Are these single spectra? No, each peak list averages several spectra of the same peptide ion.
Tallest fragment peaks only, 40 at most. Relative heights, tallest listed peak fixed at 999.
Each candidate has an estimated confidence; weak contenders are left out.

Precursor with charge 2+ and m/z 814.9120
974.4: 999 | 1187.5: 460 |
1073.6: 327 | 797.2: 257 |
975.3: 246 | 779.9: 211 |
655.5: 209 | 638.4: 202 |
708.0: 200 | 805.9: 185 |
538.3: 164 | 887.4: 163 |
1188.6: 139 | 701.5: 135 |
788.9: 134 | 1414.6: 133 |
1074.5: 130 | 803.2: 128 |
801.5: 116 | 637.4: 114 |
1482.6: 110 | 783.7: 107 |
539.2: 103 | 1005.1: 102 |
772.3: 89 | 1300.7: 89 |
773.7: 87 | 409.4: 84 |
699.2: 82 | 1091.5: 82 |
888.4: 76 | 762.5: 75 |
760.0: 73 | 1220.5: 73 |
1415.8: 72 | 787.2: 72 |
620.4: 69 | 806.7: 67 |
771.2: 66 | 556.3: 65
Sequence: TLNLNVSDAYEYVK
How sure: near certain
Chemical formula: C73H113N17O25
Cleavages seen: 11 of 13
Labelled peaks: 409.4 -> y3, 701.5 -> y5, 772.3 -> y6, 887.4 -> y7, 974.4 -> y8, 1073.6 -> y9, 1187.5 -> y10, 1300.7 -> y11, 1414.6 -> y12, 708.0 -> y12(2+), 556.3 -> b5, 655.5 -> b6, 1091.5 -> b10, 1220.5 -> b11, 1482.6 -> b13, 637.4 -> b6-H2O, 638.4 -> b6-NH3, 538.3 -> y4 or b5-H2O, 805.9 -> precursor-H2O(2+), 888.4 -> y7 M+1, 975.3 -> y8 M+1, 1188.6 -> y10 M+1

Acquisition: Species of origin: Schizosaccharomyces pombe. The experiment used CID for fragmentation. Fragments were measured at unit resolution, so match them within 0.5 m/z.